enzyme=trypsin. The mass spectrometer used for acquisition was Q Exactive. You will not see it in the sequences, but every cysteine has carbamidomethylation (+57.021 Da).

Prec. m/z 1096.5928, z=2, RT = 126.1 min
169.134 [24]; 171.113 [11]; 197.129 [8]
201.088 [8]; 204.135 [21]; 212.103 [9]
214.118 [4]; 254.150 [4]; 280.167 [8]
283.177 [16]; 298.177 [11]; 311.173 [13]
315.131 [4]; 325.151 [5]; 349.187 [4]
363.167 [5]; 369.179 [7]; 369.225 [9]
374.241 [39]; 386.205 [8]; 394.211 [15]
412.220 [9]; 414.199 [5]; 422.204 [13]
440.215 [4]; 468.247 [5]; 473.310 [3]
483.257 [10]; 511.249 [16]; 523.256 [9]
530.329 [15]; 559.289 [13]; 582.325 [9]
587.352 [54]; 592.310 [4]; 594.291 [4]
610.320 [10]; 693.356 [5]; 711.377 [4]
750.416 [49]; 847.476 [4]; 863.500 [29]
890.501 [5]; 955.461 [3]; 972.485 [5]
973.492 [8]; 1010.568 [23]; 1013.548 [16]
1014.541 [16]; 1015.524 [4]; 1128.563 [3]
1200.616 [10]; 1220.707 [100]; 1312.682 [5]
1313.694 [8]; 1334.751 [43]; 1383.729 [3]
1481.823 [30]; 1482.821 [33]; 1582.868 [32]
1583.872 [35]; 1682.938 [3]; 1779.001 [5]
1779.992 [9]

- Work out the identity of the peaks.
  204.14 → y_2+ +GK
374.24 → y_4+ +GL
473.31 → y_5+ +V
530.33 → y_6+ +G
587.35 → y_7+ +G
750.42 → y_8+ +Y
863.50 → y_9+ +L
1010.57 → y_10+ +F
1220.71 → y_12+ +PL
1334.75 → y_13+ +N
1481.82 → y_14+ +F
1582.87 → y_15+ +T
1779.00 → y_17+ +PV
171.11 → b_2+ +VA
414.20 → b_5+ +EGG
511.25 → b_6+ +P
610.32 → b_7+ +V
972.49 → b_10+ +TFN
592.31 → b_7-H2O+
693.36 → b_8-H2O+
955.46 → b_10-NH3+
386.21 → a_5+
483.26 → a_6+
582.33 → a_7+
169.13 → internal-PV-CO
197.13 → internal-PV
201.09 → internal-AE
212.10 → internal-NP
214.12 → internal-GGV
254.15 → internal-GPV
280.17 → internal-PVT-H2O
298.18 → internal-PVT
311.17 → internal-GGPV
315.13 → internal-AEGG
363.17 → internal-TFN
559.29 → internal-PVTFN
1482.82 → y_14+ isotope
1583.87 → y_15+ isotope
1779.99 → y_17+ isotope

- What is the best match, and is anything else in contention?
  VAEGGPVTFNPLFLYGGVGLGK [firm, 99%]

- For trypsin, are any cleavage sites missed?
  No, none.

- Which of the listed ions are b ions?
  b2, b5, b6, b7 and b10.

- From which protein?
  Chromosomal replication initiator protein DnaA (dnaA, A1B5X3), residues 133 to 154.